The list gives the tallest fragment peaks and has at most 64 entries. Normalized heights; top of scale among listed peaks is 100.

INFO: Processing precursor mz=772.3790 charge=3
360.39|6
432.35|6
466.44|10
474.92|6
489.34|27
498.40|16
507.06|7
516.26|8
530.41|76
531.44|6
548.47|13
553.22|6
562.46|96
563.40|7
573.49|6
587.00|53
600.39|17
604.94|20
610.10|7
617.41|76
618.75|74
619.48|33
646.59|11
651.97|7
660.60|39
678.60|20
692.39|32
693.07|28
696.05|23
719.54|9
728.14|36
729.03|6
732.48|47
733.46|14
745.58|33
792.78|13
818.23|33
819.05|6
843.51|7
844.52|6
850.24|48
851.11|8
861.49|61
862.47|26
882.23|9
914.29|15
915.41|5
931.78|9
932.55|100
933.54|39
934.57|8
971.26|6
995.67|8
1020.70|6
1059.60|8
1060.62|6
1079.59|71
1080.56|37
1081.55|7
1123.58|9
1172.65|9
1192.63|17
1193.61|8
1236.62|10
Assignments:
y4: 432.35
y5 +G: 489.34
y6 +Q: 617.41
y7 +D: 732.48
y8 +E: 861.49
y9 +A: 932.55
y10 +F: 1079.59
y11 +L: 1192.63
b3 +[+304.2054]-REE: 719.54
b3++: 360.39
b5 +M[+15.9949]E: 995.67
b5++: 498.40
b6 +Q: 1123.58
b7 +L: 1236.62
b7++: 618.75
b8++ +F: 692.39
b9++ +A: 728.14
b10++ +E: 792.78
b11++ +D: 850.24
b12++ +Q: 914.29
b14++ +GG: 971.26
b15++ +V: 1020.70
y6-NH3: 600.39
y8-H2O: 843.51
y12-H2O++: 651.97
b2-NH3: 573.49
a2: 562.46
y7 isotope: 733.46
y8 isotope: 862.47
y9 isotope: 933.54
y10 isotope: 1080.56
y11 isotope: 1193.61
Putative peptide: [+304.2054]-REEM[+15.9949]EQLFAEDQGGVTR (confidence 0.99)
Calculated mass: 2314.1166 Da | Precursor error: -0.6 ppm | Matched intensity: 64% | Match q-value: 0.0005 | Protein match: Thyroid hormone receptor interactor 11 (Trip11, A0A8I5ZKA2) | Location: 1774-1790 | Observed mass: 2314.115 Da | Residues the ladder does not order: R1-E3, M4-E5, T16-R17

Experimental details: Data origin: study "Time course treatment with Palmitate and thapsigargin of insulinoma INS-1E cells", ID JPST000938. Sample: Rattus rattus. The sample: material: INS-1E insulinoma cells; strain: INS-1E. Digestion was done with trypsin. Acquired on LTQ Orbitrap Velos with CID. The fragment scans are low resolution (about ±0.5 m/z).